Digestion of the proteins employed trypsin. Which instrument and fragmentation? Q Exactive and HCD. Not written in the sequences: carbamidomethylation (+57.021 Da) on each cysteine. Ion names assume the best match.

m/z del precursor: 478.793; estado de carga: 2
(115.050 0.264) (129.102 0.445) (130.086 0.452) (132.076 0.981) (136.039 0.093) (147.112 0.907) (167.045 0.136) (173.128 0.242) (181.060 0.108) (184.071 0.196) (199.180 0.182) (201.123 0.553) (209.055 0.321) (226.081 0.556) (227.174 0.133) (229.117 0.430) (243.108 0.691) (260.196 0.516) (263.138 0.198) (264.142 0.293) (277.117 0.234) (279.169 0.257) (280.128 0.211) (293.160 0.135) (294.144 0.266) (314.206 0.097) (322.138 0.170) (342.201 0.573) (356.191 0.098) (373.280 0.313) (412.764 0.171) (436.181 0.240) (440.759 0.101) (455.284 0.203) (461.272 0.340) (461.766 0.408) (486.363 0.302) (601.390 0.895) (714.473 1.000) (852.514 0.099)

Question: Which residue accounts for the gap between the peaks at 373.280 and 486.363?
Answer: Peak-to-peak difference 113.083; matches leucine or isoleucine (L/I), residue mass 113.084.

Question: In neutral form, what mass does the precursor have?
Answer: By the relation M = (m/z − 1.00728) × 2, M is 955.571 Da.

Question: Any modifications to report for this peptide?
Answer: No.

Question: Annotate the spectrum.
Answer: 129.10 y(1)-H2O | 130.09 y(1)-NH3 | 147.11 y(1) | 199.18 internal-IL-CO | 201.12 internal-ID-CO | 226.08 b(2)-NH3 | 227.17 internal-IL | 229.12 internal-ID | 243.11 b(2) | 260.20 y(2) | 342.20 internal-IDI | 356.19 b(3) | 373.28 y(3) | 412.76 y(7)-H2O++ | 455.28 internal-IDIL | 486.36 y(4) | 601.39 y(5) | 714.47 y(6)

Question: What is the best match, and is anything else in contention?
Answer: NQIDILLK
Confidence: confident, 99%
Competing matches: -

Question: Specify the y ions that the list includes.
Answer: y1, y2, y3, y4, y5 and y6.